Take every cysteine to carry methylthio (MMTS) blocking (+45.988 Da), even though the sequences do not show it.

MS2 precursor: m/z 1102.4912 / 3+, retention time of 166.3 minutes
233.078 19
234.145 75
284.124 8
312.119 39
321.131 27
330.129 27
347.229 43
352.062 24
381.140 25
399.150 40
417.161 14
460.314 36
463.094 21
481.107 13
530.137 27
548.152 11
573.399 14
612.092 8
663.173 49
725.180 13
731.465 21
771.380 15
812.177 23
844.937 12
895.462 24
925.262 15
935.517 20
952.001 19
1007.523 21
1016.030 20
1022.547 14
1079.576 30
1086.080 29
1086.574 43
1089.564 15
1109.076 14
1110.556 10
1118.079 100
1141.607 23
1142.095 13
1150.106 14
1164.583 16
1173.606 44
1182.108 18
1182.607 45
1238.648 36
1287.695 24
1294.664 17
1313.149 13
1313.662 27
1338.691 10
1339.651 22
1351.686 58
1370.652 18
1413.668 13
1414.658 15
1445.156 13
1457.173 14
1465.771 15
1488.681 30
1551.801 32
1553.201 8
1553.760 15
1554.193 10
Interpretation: EAESCDCLQGFQLTHSLGGGTGSGM(ox)GTLLISK - 0.65 / EAESCDCLQGFQLTHSLGGGTGSGM(ox)GTLLLSK - 0.30
I/L variants: identical fragment masses.
Measured neutral mass: 3304.452 Da
Assignments, taking the likeliest candidate:
234.145,y2
347.229,y3
460.314,y4
573.399,y5
731.465,y7
935.517,y9
1022.547,y10
1079.576,y11
1294.664,y14
1351.686,y15
1551.801,y17
844.937,y18 2+
895.462,y19 2+
952.001,y20 2+
1016.030,y21 2+
1089.564,y22 2+
1118.079,y23 2+
1182.108,y24 2+
1238.648,y25 2+
1313.149,y26 2+
1370.652,y27 2+
1445.156,y28 2+
1488.681,y29 2+
1553.201,y30 2+
330.129,b3
417.161,b4
1287.695,y15-CH4SO
1007.523,y21-NH3 2+
1086.080,y23-CH4SO 2+
1109.076,y23-H2O 2+
1150.106,y24-CH4SO 2+
1173.606,y24-NH3 2+
312.119,b3-H2O
399.150,b4-H2O
548.152,b5-H2O
663.173,b6-H2O
812.177,b7-H2O
925.262,b8-H2O
352.062,internal SCD
481.107,internal ESCD
1086.574,y23-CH4SO 2+ 13C
1182.607,y24 2+ 13C
1313.662,y26 2+ 13C

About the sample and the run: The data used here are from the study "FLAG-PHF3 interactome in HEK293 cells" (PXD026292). The sample was prepared from Homo sapiens. Sample details: strain: HEK293T; material: cells (anti-FLAG immunoprecipitate); treatment: empty vector control; time: 48 h after transfection; extract: glycine eluate, trypsin digest. The enzyme used for digestion was trypsin. Setup: Q Exactive, HCD.